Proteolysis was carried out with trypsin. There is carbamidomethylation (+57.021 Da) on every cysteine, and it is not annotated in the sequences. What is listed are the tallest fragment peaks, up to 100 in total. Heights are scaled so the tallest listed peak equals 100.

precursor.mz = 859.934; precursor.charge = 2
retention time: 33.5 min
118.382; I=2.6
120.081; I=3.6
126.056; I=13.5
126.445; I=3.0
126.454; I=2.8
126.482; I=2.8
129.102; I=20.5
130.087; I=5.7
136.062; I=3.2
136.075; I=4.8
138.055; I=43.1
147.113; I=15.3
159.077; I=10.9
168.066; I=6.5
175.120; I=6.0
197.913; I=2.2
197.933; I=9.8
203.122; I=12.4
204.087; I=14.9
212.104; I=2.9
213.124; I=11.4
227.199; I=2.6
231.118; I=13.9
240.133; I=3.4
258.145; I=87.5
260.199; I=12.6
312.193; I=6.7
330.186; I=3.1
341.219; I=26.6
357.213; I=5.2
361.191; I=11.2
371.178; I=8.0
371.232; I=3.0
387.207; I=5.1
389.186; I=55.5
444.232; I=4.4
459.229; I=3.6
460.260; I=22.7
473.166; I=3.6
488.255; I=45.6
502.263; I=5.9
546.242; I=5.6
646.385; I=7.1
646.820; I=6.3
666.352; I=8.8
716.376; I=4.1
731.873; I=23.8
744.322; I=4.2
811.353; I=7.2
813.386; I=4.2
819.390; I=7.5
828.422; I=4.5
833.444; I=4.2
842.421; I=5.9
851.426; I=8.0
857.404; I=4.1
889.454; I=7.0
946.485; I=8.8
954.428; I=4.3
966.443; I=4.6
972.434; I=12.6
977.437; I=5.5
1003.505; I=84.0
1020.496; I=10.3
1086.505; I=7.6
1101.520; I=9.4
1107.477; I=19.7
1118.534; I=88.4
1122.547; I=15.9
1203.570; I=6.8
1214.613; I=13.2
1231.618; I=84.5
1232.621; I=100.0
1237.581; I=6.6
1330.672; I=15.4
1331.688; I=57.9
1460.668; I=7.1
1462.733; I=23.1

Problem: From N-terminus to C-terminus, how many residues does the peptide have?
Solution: Residues: 17.

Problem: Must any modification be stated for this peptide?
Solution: None.

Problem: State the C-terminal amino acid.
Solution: Lysine (K)

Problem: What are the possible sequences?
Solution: {"TGVMVIDGGGGEKEELK": 0.99}

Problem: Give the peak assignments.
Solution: 129.10 is y1-H2O | 130.09 is y1-NH3 | 147.11 is y1 | 159.08 is b2 | 203.12 is internal VM-CO | 231.12 is internal VM | 240.13 is b3-H2O | 258.15 is b3 | 260.20 is y2 | 330.19 is internal VMV | 361.19 is a4 | 371.18 is b4-H2O | 371.23 is y3-H2O | 387.21 is internal GVMV | 389.19 is b4 | 459.23 is internal MVID | 460.26 is a5 | 488.26 is b5 | 502.26 is y10 2+ | 646.39 is y5 | 716.38 is b7 | 851.43 is p-NH3 2+ | 889.45 is y8 | 946.49 is y9 | 1003.51 is y10 | 1101.52 is y11-NH3 | 1118.53 is y11 | 1231.62 is y12 | 1232.62 is y12 M+1 | 1330.67 is y13